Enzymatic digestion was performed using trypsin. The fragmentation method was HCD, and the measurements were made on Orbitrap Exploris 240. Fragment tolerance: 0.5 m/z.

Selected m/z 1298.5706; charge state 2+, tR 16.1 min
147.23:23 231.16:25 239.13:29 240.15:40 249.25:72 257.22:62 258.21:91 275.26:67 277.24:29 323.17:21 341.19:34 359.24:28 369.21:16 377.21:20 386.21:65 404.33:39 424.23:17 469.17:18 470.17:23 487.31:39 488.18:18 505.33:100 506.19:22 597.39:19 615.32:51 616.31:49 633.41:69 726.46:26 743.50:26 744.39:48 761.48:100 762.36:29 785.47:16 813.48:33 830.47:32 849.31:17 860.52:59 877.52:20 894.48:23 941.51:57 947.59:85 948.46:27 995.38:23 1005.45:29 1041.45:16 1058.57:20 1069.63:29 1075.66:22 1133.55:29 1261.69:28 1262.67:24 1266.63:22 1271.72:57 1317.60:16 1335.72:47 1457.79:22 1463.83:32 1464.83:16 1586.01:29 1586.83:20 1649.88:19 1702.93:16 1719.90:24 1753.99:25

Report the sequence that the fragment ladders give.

The precursor at m/z 1298.5706, charge 2+, has a neutral mass of 2595.127 Da.

The y-ion series, read from the C-terminus, with a start of 19.018 (water plus a proton):
y1 147.23: +128.21 = K/Q
y2 275.26: +128.03 = K/Q
y3 404.33: +129.07 = E
y4 505.33: +101.00 = T
y5 633.41: +128.08 = K/Q
y6 761.48: +128.07 = K/Q
y7 860.52: +99.04 = V
y8 947.59: +87.07 = S
y9 1075.66: +128.07 = K/Q
y10 1261.69: +186.03 = W
y12 1463.83: +202.14 = a gap consistent with A + M, or C + V, or D + S, or T + T
y14 1719.90: +256.07 = a mass that would fit K/Q + K/Q
Last y ion to whole peptide (MH+): 876.23 = unidentified residues

b ladder (N-terminus first), start = proton (1.007):
b2 277.24: +276.23 = a gap consistent with E + F, or E + M(+15.99), or L/I + Y
b3 424.23: +146.99 = a mass that would fit F, or M(+15.99)
b(n) 877.52: +453.29 = unidentified residues
b(n) 1005.45: +127.93 = K/Q
b(n) 1133.55: +128.10 = K/Q
b(n) 1335.72: +202.17 = a gap consistent with A + M, or C + V, or D + S, or T + T
b(n) 1649.88: +314.16 = a gap consistent with K/Q + W

Combined: <gap 276.23><gap 146.99><gap 453.29>(K/Q)(K/Q)<gap 202.17>W(K/Q)SV(K/Q)(K/Q)TE(K/Q)(K/Q). These steps give only the mass of each gap.

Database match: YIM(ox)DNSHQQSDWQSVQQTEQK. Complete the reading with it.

The gap of 276.23 is YI, calculated 276.147.
The gap of 146.99 is M(ox), calculated 147.035.
The gap of 453.29 is DNSH, calculated 453.161.
The gap of 202.17 is SD, calculated 202.059.
Calculated mass 2595.130 Da; observed 2595.127 Da.

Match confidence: 99%
Ions assigned: 505.33: y4; 761.48: y6; 258.21: y2-NH3; 947.59: y8; 249.25: a2; 633.41: y5; 275.26: y2; 257.22: y2-H2O; 860.52: y7; 1335.72: b11; 404.33: y3; 487.31: y4-H2O; 1463.83: y12; 762.36: y6 M+1; 1133.55: b9; 1005.45: b8; 277.24: b2; 1261.69: y10; 948.46: y8 M+1; 743.50: y6-H2O; 1719.90: y14; 1262.67: y10 M+1; 147.23: y1; 1075.66: y9; 506.19: y4 M+1; 877.52: b7; 1058.57: y9-NH3; 1649.88: b13; 424.23: b3; 1464.83: y12 M+1; 1317.60: b11-H2O; 1702.93: y14-NH3